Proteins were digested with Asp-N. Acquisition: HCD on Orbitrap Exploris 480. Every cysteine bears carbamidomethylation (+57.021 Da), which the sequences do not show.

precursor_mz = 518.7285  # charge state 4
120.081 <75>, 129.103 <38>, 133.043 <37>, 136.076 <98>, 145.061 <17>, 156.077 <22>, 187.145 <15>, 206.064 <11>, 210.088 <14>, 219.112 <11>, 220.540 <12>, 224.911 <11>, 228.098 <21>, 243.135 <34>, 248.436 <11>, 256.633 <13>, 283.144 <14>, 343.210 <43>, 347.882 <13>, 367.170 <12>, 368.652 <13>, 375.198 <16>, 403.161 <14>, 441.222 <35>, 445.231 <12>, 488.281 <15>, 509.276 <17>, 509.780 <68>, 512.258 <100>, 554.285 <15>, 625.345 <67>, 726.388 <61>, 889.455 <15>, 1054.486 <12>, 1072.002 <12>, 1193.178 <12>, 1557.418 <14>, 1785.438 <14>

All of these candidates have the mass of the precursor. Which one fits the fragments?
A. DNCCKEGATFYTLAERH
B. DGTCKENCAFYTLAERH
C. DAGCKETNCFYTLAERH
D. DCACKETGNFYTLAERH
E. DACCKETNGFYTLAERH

Answer B: DGTCKENCAFYTLAERH. Matched b and y ions per candidate: 8 for A, 10 for B, 8 for C, 8 for D and 8 for E.

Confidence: 0.99
Fragment assignments: y1 +H 156.08, y3 +ER 441.22, y4 +A 512.26, y4^2+ 256.63, y5 +L 625.35, y6 +T 726.39, y7 +Y 889.46, y7^2+ 445.23, y9^2+ +AF 554.29, b7^2+ 403.16, a2 145.06, internal-AF 219.11, imm F 120.08, imm C(cam) 133.04, imm Y 136.08